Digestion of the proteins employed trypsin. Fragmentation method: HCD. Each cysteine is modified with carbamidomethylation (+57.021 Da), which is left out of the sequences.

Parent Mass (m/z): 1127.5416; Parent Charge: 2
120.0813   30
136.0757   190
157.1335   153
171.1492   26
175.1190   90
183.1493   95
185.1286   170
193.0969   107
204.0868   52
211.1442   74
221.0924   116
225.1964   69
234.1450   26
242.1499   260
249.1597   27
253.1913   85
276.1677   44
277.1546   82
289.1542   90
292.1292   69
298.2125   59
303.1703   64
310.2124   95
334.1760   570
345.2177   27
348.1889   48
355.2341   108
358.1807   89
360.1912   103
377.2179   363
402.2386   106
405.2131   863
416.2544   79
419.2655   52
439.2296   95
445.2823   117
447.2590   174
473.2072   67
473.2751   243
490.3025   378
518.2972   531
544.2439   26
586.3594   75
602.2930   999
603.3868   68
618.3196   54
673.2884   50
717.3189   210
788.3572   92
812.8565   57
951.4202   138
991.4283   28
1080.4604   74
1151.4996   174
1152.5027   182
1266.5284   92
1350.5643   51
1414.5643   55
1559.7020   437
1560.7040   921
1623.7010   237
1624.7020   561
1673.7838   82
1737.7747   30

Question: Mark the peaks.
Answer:
136.0757: immonium Y
157.1335: a2
175.1190: y1
183.1493: internal-IP-CO
185.1286: b2
193.0969: internal-GY-CO
211.1442: internal-IP
221.0924: internal-GY
242.1499: b3
249.1597: internal-YL-CO
276.1677: y2
277.1546: internal-YL
334.1760: internal-IGY
358.1807: internal-PLM[+15.9949]
377.2179: a4
405.2131: b4
439.2296: y3
447.2590: internal-IGYL
473.2072: internal-PLM[+15.9949]D
490.3025: a5
518.2972: b5
544.2439: internal-PLM[+15.9949]DA
602.2930: y4
673.2884: internal-PLM[+15.9949]DAE
717.3189: y5
788.3572: y6
951.4202: y7
1080.4604: y8
1151.4996: y9
1152.5027: y9 M+1
1266.5284: y10
1559.7020: y13-CH4SO
1623.7010: y13

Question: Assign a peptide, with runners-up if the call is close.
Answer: AIGYLIPLM[+15.9949]DAEYAN[+0.9840]YYTR 99%

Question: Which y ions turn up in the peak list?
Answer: y1, y2, y3, y4, y5, y6, y7, y8, y9, y10 and y13.